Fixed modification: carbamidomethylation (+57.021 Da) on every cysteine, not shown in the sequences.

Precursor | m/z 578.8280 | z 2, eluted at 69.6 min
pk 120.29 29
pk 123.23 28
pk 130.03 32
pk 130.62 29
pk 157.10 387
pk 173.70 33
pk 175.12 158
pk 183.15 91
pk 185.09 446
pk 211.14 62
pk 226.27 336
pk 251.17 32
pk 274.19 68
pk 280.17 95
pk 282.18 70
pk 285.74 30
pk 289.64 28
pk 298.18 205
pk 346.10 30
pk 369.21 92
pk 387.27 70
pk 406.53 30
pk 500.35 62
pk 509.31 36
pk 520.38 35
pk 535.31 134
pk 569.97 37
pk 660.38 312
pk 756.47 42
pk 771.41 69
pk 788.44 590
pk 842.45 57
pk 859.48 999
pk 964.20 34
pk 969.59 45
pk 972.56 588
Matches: {"SPLAQCLLVR": 0.99}
Modified residues: only the fixed ones | Chemical formula: C50H89N15O14S | Mass error: -1.7 ppm | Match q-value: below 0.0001 | Protein: Coatomer subunit gamma (CHLRE_06g310750v5, A0A2K3DRN1) | Protein positions: 237-246 | Taxon: Chlamydomonas reinhardtii | Precursor neutral mass: 1155.641 Da
Assigned peaks:
pk 120.29 29 <none>
pk 123.23 28 <none>
pk 130.03 32 <none>
pk 130.62 29 <none>
pk 157.10 387 <a2>
pk 173.70 33 <none>
pk 175.12 158 <y1>
pk 183.15 91 <int PL-CO>
pk 185.09 446 <b2>
pk 211.14 62 <int PL>
pk 226.27 336 <none>
pk 251.17 32 <none>
pk 274.19 68 <y2>
pk 280.17 95 <b3-H2O>
pk 282.18 70 <int PLA>
pk 285.74 30 <none>
pk 289.64 28 <none>
pk 298.18 205 <b3>
pk 346.10 30 <none>
pk 369.21 92 <b4>
pk 387.27 70 <y3>
pk 406.53 30 <none>
pk 500.35 62 <y4>
pk 509.31 36 <none>
pk 520.38 35 <none>
pk 535.31 134 <y9++>
pk 569.97 37 <none>
pk 660.38 312 <y5>
pk 756.47 42 <none>
pk 771.41 69 <y6-NH3>
pk 788.44 590 <y6>
pk 842.45 57 <y7-NH3>
pk 859.48 999 <y7>
pk 964.20 34 <none>
pk 969.59 45 <none>
pk 972.56 588 <y8>

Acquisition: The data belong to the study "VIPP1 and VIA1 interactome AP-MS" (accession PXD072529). Species listed for the study: Synechocystis sp. PCC 6803 and Chlamydomonas reinhardtii. The study identifies interaction partners of the chloroplast protein VIA1 and the thylakoid remodelling factor VIPP1, using FLAG and anti-VIPP1 co-immunoprecipitation with mass spectrometry in Chlamydomonas reinhardtii under standard and high light, in wild type and via1 backgrounds, with bead-only or untagged controls. A FLAG IP of a tagged VIA1 ortholog in Synechocystis sp. PCC 6803 tests conservation. Conditions of this sample: extract: co-immunoprecipitation eluate, in-gel trypsin digest. Enzyme: trypsin. Precursor fragmentation: HCD.